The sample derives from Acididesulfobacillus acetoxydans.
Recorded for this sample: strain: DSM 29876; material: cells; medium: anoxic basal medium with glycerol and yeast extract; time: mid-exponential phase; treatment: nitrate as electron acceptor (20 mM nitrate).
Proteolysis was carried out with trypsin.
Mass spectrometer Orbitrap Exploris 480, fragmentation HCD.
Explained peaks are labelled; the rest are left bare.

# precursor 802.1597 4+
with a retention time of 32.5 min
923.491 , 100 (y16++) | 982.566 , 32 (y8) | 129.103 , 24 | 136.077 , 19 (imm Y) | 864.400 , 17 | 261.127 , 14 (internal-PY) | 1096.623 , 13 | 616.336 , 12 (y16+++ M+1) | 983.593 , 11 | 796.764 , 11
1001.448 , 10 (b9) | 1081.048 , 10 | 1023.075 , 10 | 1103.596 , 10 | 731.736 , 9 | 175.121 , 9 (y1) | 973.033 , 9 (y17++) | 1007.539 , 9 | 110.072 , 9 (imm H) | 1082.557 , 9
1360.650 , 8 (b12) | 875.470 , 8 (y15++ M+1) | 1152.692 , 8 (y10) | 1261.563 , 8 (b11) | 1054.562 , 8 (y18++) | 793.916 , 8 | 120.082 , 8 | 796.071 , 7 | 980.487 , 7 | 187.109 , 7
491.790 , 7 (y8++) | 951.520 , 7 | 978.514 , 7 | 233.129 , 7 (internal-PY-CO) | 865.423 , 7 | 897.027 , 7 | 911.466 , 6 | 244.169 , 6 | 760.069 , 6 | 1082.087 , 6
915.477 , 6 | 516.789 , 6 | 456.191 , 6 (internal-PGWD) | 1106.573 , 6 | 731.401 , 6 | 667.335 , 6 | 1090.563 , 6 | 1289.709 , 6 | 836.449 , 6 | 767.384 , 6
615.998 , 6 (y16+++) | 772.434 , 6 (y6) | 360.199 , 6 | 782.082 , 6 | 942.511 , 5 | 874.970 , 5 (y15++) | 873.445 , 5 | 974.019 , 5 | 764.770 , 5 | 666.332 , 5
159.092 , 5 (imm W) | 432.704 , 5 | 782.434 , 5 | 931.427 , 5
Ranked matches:
* YKTMAGYDAPYVPGWDTHGLPIEQQVIR [probable]
Molecular formula: C147H217N37O42S | Precursor mass error: +12.3 ppm | Share of listed intensity explained: 47% | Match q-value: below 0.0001 | Protein match: Isoleucine--tRNA ligase (ileS, A0A8S0W560) | Precursor neutral mass: 3204.610 Da | Order taken from the database: Y1-A9, G14-H18, G19-L20, P21-I22, E23-I27